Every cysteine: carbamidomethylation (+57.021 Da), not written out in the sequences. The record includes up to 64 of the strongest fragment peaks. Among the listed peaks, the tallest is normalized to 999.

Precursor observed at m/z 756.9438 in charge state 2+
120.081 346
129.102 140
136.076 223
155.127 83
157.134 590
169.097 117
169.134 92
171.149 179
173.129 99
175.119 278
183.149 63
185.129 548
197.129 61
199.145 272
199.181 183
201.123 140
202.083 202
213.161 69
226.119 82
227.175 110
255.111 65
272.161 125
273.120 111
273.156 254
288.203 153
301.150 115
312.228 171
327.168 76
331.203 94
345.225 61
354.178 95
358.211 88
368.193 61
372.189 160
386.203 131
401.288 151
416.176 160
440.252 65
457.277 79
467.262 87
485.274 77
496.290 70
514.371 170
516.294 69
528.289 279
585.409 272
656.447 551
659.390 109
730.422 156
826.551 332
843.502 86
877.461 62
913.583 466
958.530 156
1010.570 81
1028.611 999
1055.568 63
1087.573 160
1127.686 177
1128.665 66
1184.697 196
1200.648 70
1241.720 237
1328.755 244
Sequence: ALSGGVDSAVAALLLR
Estimated probability: 99%
Calculated mass: 1511.8671 Da
Error: +3.9 ppm
Matched intensity: 61%
Species: Homo sapiens
Observed mass: 1511.873 Da
Residues whose order the peaks leave open: A1-L2, A9-V10
Peak annotations:
175.12 → y1
288.20 → y2
401.29 → y3
514.37 → y4
585.41 → y5
656.45 → y6
826.55 → y8
913.58 → y9
1028.61 → y10
1127.69 → y11
1184.70 → y12
1241.72 → y13
1328.76 → y14
185.13 → b2
272.16 → b3
386.20 → b5
485.27 → b6
368.19 → b5-H2O
467.26 → b6-H2O
157.13 → a2
358.21 → a5
457.28 → a6
173.13 → internal LS-CO
199.18 → internal LL-CO
201.12 → internal LS
202.08 → internal SGG
227.18 → internal LL
301.15 → internal SGGV

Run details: Material from Homo sapiens was analysed. The sample: material: formalin-fixed paraffin-embedded tumor tissue; clinical group: diffuse large B-cell lymphoma; mixed: patient tumor and super-SILAC cell line standard; extract: tryptic peptides, strong anion exchange fractionation. These are HCD spectra.